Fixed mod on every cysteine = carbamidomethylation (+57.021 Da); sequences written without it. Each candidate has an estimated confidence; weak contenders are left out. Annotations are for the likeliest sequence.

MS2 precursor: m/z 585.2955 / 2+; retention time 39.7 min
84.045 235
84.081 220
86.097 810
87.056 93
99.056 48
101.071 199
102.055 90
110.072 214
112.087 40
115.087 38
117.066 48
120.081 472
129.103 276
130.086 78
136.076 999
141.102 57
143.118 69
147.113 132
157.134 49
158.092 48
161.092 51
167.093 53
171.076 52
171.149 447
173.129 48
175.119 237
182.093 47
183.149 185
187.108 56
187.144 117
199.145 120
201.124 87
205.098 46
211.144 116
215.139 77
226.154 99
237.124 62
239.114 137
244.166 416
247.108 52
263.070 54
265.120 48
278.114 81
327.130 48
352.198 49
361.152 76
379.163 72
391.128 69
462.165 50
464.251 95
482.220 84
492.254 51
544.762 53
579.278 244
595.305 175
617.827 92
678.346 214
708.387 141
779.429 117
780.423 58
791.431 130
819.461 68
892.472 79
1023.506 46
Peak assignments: 147.113 -> y1 +K; 244.166 -> y2 +P; 464.251 -> y4 +GY; 579.278 -> y5 +S[+27.9949]; 678.346 -> y6 +V; 791.431 -> y7 +L; 892.472 -> y8 +T; 278.114 -> b3 +GGY; 379.163 -> b4 +T; 129.103 -> y1-H2O; 130.086 -> y1-NH3; 226.154 -> y2-H2O; 361.152 -> b4-H2O; 87.056 -> a2; 187.144 -> TL-CO internal; 215.139 -> TL internal; 237.124 -> YT-CO internal; 247.108 -> YT-H2O internal; 265.120 -> YT internal; 84.081 -> immonium K-NH3; 86.097 -> immonium L/I; 136.076 -> immonium Y
Sequence: GGYTLVS[+27.9949]GYPK - 0.90
Modified residues: formylation on S7
Formula: C54H80N12O17
Monoisotopic mass: 1168.5764 Da
Error: +0.0 ppm
Explained intensity: 50%
Cleavages seen: 7 of 10
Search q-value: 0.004
Species: Homo sapiens
Measured neutral mass: 1168.576 Da

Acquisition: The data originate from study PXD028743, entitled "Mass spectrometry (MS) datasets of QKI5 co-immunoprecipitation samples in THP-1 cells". The analysed material came from Homo sapiens. Nuclei isolated by subcellular fractionation, lysed in RIPA buffer, immunoprecipitated with anti-QKI5 or IgG plus protein A beads; eluates run on SDS-PAGE, bands excised, in-gel trypsin digestion, desalting; LC-MS/MS on Q Exactive. Recorded for this sample: strain: THP-1; material: nuclear lysate; treatment: anti-QKI5 immunoprecipitation. Proteins were cut into peptides with trypsin. Note that the data were acquired on Q Exactive with HCD fragmentation.